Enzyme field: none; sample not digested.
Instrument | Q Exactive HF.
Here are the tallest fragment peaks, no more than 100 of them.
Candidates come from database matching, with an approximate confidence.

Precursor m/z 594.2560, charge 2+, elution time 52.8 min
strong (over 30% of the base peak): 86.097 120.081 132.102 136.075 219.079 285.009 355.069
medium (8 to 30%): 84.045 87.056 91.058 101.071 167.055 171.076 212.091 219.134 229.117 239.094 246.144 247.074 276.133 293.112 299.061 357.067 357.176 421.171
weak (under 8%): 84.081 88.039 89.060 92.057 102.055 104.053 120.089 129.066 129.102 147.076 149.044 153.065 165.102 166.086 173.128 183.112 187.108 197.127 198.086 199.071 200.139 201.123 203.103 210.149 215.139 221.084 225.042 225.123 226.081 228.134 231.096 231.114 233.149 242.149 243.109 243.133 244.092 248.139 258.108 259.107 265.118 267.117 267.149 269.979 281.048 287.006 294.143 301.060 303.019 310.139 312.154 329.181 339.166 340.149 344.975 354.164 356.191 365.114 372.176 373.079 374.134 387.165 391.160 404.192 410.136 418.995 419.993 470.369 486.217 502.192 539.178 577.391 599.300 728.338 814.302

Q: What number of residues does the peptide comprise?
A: It has 9 residues.

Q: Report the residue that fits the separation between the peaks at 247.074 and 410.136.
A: The peaks are 163.062 apart, matching tyrosine (Y) with residue mass 163.063.

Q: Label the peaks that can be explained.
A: y1 +I 132.102, y2 +N 246.144, b2 +DM 247.074, b3 +Y 410.136, b4 +E 539.178, b6 +QF 814.302, y2-H2O 228.134, y2-NH3 229.117, y3-H2O 356.191, y3-NH3 357.176, a1 88.039, a2 219.079, int. QFQ 404.192, int. YEQ 421.171, immonium E-H2O 84.045, immonium L/I 86.097, immonium N 87.056, immonium Q 101.071, immonium E 102.055, immonium M 104.053, immonium F 120.081, immonium Y 136.075

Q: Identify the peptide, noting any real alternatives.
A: DMYEQFQNI
Probability correct: 98%

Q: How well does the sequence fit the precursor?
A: The error is +0.8 ppm relative to the theoretical m/z of 594.2555.

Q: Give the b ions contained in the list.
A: b2, b3, b4 and b6.